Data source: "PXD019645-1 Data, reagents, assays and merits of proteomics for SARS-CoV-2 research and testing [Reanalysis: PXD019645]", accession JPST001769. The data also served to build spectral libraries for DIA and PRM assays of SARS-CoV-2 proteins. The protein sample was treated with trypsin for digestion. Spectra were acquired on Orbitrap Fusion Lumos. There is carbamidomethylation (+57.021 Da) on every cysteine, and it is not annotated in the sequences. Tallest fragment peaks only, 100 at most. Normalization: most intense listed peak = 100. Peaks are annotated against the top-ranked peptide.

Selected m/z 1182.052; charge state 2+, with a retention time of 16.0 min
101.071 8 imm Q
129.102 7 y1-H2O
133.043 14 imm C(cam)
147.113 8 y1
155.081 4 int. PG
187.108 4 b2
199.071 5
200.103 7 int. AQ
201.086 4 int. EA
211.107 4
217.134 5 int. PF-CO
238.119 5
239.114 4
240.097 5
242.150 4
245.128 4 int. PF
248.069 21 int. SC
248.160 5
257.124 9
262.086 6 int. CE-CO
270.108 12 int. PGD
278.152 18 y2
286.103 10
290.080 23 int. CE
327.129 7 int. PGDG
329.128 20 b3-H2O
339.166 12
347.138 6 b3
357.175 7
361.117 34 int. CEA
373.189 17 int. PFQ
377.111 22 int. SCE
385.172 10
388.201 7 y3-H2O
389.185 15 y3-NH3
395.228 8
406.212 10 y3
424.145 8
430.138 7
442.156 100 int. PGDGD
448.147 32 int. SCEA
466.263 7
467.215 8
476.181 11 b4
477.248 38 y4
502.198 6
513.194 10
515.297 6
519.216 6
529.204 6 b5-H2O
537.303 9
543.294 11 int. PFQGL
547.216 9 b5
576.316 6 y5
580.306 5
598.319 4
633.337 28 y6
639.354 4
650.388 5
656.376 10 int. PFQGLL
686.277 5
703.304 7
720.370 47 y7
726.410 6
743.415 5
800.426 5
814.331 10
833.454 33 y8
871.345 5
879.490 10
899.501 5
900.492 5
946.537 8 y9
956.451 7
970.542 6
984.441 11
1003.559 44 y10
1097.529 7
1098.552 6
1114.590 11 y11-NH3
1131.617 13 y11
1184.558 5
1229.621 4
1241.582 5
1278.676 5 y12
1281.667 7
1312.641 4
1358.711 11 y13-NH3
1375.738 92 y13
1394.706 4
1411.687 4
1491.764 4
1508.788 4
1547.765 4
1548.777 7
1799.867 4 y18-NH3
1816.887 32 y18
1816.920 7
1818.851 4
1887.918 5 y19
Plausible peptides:
1. VSCEAPGDGDPFQGLLSGVAQMK - 99%
Chemical formula: C100H159N27O35S2; Monoisotopic mass: 2362.0933 Da; Explained intensity: 72%; Cleavages seen: 17 of 22; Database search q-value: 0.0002